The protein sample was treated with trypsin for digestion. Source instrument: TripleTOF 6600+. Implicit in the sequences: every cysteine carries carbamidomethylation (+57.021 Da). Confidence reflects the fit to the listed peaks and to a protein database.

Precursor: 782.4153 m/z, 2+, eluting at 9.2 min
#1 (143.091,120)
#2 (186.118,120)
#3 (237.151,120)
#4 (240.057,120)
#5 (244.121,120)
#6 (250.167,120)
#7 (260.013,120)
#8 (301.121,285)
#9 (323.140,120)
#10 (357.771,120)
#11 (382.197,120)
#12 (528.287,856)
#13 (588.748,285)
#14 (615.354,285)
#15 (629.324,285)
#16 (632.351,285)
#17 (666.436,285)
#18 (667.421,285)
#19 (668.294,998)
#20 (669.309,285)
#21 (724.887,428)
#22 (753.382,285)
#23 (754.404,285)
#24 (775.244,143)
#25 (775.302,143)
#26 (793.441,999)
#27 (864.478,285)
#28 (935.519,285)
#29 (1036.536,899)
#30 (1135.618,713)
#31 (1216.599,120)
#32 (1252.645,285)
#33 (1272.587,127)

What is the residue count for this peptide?
Residue count: 15.

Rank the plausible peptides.
NADKVTAAPAALEHR (confidence 0.99)

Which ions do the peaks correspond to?
  793.441 y7
  864.478 y8
  935.519 y9
  1036.536 y10
  1135.618 y11
  632.351 y12++
  528.287 b5
  629.324 b6
  1252.645 b13
  753.382 b8-H2O